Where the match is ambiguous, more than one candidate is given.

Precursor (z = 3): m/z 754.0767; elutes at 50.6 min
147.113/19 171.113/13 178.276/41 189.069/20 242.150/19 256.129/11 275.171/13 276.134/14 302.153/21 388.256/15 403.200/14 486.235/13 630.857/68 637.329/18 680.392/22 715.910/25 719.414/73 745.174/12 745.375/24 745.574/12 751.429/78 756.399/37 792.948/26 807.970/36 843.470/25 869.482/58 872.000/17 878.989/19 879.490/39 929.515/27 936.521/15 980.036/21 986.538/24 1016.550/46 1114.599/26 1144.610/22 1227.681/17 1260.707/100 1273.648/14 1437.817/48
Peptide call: MGITTATFPILQGHFSAVLQK
Confidence in the match: 99%
Other contenders: none
Formula: C104H166N26O28S
Calculated monoisotopic mass: 2259.2086 Da
Precursor error: -0.1 ppm
Explained intensity: 39%
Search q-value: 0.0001
Protein: Fanconi anemia group J protein (BRIP1, Q9BX63)
Location: 480-500
Measured neutral mass: 2259.208 Da
Fragment annotation:
147.113 → y_1 +K
275.171 → y_2 +Q
388.256 → y_3 +L
929.515 → y_8
986.538 → y_9 +G
1114.599 → y_10 +Q
1227.681 → y_11 +L
1437.817 → y_13 +PI
719.414 → y_13^2
792.948 → y_14^2 +F
843.470 → y_15^2 +T
878.989 → y_16^2 +A
980.036 → y_18^2 +TT
189.069 → b_2 +MG
302.153 → b_3 +I
403.200 → b_4 +T
486.235 → b_5-H2O
879.490 → y_16^2 M+1
Probable second peptide in the scan: VAATRQEIFQEQLAAVPEFRGLGPLFK, 4+, precursor 754.67. Ions: b_2 171.113, b_3 242.150, b_7 756.399, b_8 869.482, b_9 1016.550, b_10 1144.610, y_11 1260.707, b_11 1273.648

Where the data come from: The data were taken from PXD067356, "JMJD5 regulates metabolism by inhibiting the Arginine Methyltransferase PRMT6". The study covers Homo sapiens and Mus musculus. Sample conditions: genotype: JMJD5 wild type. Enzyme: trypsin. Fragmentation was carried out by HCD, with Orbitrap Fusion Lumos as the instrument.